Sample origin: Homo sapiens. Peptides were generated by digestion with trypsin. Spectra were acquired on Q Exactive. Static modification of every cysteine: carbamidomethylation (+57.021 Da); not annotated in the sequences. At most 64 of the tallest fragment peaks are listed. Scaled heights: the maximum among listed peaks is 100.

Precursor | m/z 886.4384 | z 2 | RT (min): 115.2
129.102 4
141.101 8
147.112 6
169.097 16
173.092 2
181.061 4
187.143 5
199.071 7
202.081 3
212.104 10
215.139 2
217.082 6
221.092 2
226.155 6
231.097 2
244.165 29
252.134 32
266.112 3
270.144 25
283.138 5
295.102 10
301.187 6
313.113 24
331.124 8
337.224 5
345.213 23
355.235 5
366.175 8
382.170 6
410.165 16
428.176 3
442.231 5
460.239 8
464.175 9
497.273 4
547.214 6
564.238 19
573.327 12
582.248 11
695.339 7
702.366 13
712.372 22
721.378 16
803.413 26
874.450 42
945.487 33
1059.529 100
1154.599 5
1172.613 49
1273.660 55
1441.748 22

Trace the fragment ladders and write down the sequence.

Precursor (2+) at m/z 886.4384: neutral mass 1770.862 Da.

y ions in order from the C-terminus, measured from water plus a proton (19.018):
y1 147.112: +128.094 = K
y2 244.165: +97.053 = P
y3 345.213: +101.048 = T
y4 460.239: +115.026 = D
y5 573.327: +113.088 = L/I
y6 702.366: +129.039 = E
y7 803.413: +101.047 = T
y8 874.450: +71.037 = A
y9 945.487: +71.037 = A
y10 1059.529: +114.042 = N
y11 1172.613: +113.084 = L/I
y12 1273.660: +101.047 = T
y14 1441.748: +168.088 = a gap (could be A + P, in either order)
Going from the last y ion to the whole peptide (MH+): 330.12 = residues not identified by this step

b series, read from the N-terminus, starting from a proton (1.007):
b2 217.082: +216.075 = a gap (could be D + T, or E + S, in either order)
b3 331.124: +114.042 = N
b4 428.176: +97.052 = P

Across the two ladders, b 428.176 to the complement of y 1273.660: 71.04 = A

From these steps alone: [gap 216.075]NPATLNAATELDTPK. Leu and Ile weigh the same, so both are written L.

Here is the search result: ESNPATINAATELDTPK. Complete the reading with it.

216.075: ES, 216.075 by calculation
Whole peptide: calculated 1770.864 Da, measured 1770.862.

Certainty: near certain
Annotation: y1 at 147.11, y2 at 244.17, y3 at 345.21, y4 at 460.24, y5 at 573.33, y6 at 702.37, y7 at 803.41, y8 at 874.45, y9 at 945.49, y10 at 1059.53, y11 at 1172.61, y12 at 1273.66, y14 at 1441.75, y14++ at 721.38, b2 at 217.08, b3 at 331.12, b4 at 428.18, y1-H2O at 129.10, y2-H2O at 226.16, y4-H2O at 442.23, y11-H2O at 1154.60, y14-H2O++ at 712.37, b2-H2O at 199.07, b3-H2O at 313.11, b4-H2O at 410.17, b6-H2O at 582.25, b7-H2O at 695.34, internal-PA-CO at 141.10, internal-PA at 169.10, internal-AT at 173.09, internal-TI-CO at 187.14, internal-SN at 202.08, internal-NP at 212.10, internal-TI at 215.14, internal-TE at 231.10, internal-PAT-H2O at 252.13, internal-PAT at 270.14, internal-NPA at 283.14, internal-PATIN at 497.27